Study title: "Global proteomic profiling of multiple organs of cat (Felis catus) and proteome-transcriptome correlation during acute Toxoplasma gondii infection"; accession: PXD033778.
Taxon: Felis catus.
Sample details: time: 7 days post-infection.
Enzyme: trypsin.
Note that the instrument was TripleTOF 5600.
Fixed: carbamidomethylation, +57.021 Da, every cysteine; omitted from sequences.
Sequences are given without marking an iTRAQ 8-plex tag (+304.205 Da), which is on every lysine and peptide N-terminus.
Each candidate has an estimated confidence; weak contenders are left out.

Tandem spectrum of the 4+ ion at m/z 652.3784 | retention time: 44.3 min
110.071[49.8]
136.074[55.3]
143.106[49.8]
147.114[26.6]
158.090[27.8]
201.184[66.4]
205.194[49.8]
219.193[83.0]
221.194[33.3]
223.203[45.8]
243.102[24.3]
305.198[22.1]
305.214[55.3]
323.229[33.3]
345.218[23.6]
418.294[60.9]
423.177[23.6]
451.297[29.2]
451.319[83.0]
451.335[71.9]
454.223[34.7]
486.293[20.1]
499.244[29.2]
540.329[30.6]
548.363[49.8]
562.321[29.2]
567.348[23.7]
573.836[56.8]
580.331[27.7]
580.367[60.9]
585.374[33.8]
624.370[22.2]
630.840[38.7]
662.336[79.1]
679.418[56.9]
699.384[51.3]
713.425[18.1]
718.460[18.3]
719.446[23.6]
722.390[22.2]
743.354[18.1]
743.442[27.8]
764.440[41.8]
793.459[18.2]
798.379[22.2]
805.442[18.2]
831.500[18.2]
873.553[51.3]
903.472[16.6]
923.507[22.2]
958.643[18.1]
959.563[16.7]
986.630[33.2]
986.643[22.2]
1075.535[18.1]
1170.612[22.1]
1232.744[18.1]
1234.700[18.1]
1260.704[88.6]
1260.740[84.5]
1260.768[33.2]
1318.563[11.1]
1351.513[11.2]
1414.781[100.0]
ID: RWLLLCNPGLADTIVEK, confident
Precursor mass error: -1.2 ppm; From protein: Alpha-1,4 glucan phosphorylase (PYGL, A0ABI7VWS2); Residues whose order the peaks leave open: R1-L4, P8-G9, A11-I14
Annotated peaks:
110.071[49.8] "?"
136.074[55.3] "?"
143.106[49.8] "?"
147.114[26.6] "?"
158.090[27.8] "?"
201.184[66.4] "?"
205.194[49.8] "?"
219.193[83.0] "?"
221.194[33.3] "?"
223.203[45.8] "?"
243.102[24.3] "?"
305.198[22.1] "?"
305.214[55.3] "?"
323.229[33.3] "?"
345.218[23.6] "?"
418.294[60.9] "?"
423.177[23.6] "?"
451.297[29.2] "?"
451.319[83.0] "y1+"
451.335[71.9] "?"
454.223[34.7] "PGLAD internal"
486.293[20.1] "?"
499.244[29.2] "?"
540.329[30.6] "?"
548.363[49.8] "?"
562.321[29.2] "?"
567.348[23.7] "?"
573.836[56.8] "b6++"
580.331[27.7] "?"
580.367[60.9] "y2+"
585.374[33.8] "?"
624.370[22.2] "?"
630.840[38.7] "?"
662.336[79.1] "?"
679.418[56.9] "y3+"
699.384[51.3] "b9-NH3++"
713.425[18.1] "?"
718.460[18.3] "?"
719.446[23.6] "?"
722.390[22.2] "y11-NH3++"
743.354[18.1] "?"
743.442[27.8] "b3-NH3+"
764.440[41.8] "b10++"
793.459[18.2] "?"
798.379[22.2] "?"
805.442[18.2] "?"
831.500[18.2] "?"
873.553[51.3] "b4+"
903.472[16.6] "?"
923.507[22.2] "?"
958.643[18.1] "a5+"
959.563[16.7] "?"
986.630[33.2] "?"
986.643[22.2] "b5+"
1075.535[18.1] "?"
1170.612[22.1] "?"
1232.744[18.1] "?"
1234.700[18.1] "?"
1260.704[88.6] "b7+"
1260.740[84.5] "?"
1260.768[33.2] "?"
1318.563[11.1] "?"
1351.513[11.2] "?"
1414.781[100.0] "b9+"